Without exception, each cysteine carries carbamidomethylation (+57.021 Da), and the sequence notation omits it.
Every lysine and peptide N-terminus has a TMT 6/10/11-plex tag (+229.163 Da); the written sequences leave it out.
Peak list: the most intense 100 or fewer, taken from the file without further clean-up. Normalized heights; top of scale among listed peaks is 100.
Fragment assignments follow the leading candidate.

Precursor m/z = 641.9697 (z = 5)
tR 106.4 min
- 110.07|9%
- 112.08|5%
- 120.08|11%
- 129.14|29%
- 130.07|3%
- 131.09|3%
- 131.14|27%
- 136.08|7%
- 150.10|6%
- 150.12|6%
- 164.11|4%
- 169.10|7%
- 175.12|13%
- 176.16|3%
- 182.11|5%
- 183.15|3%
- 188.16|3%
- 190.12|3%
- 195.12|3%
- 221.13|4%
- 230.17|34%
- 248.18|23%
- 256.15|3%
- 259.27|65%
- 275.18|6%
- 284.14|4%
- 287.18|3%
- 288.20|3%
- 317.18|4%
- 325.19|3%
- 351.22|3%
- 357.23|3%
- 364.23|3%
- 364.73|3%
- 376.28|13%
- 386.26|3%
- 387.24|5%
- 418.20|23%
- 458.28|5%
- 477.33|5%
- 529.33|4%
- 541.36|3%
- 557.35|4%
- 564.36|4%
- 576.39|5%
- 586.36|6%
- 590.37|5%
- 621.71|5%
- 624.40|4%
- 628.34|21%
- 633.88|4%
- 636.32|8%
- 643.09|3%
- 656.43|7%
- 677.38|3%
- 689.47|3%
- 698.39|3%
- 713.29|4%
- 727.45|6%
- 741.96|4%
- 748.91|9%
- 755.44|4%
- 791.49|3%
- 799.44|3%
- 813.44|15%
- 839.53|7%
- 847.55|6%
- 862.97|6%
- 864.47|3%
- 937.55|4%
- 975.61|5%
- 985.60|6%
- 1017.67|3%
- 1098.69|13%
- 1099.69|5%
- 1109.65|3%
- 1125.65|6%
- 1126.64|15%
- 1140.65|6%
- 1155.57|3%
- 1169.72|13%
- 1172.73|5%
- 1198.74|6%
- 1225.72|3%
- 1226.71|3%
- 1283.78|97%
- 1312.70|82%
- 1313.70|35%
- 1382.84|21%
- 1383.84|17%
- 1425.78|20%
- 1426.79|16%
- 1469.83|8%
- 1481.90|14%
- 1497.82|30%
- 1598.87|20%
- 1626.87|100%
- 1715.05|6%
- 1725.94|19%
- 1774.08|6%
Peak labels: imm F at 120.08; tag reporter at 129.14; tag reporter at 131.14; imm Y at 136.08; y1 at 175.12; intact tag at 230.17; y3 at 418.20; y5 at 628.34; y9-NH3²⁺ at 633.88; b4 at 636.32; internal NALK at 656.43; b10²⁺ at 748.91; b11²⁺ at 813.44; b12²⁺ at 862.97; y6 at 985.60; y7 at 1098.69; y7 13C at 1099.69; b6 at 1140.65; y8 at 1169.72; y9 at 1283.78; b8 at 1312.70; b8 13C at 1313.70; y10 at 1382.84; y10 13C at 1383.84; b9 at 1425.78; b9 13C at 1426.79; y11 at 1481.90
Match: GYGEFKGDLAEVVVNALKPIQDR (0.99)
Molecular formula: C137[13C]12H240N33[15N]3O41 | Error: +0.2 ppm | Intensity explained: 50% | Backbone bonds with an ion: 15 of 22 | Source protein: Tryptophan--tRNA ligase (trpS, P21656) | Residues: 265-287 | Order not shown by the fragments: G1-E4, F5-K6, G7-D8, P19-I20, Q21-D22

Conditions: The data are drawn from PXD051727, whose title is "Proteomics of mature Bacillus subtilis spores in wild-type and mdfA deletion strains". Sample origin: Bacillus subtilis PY79. Recorded for this sample: strain: PY79; material: mature spores; extract: high pH reversed-phase peptide fraction; fraction: 7. Proteolytic enzyme: trypsin. Instrument: Orbitrap Fusion.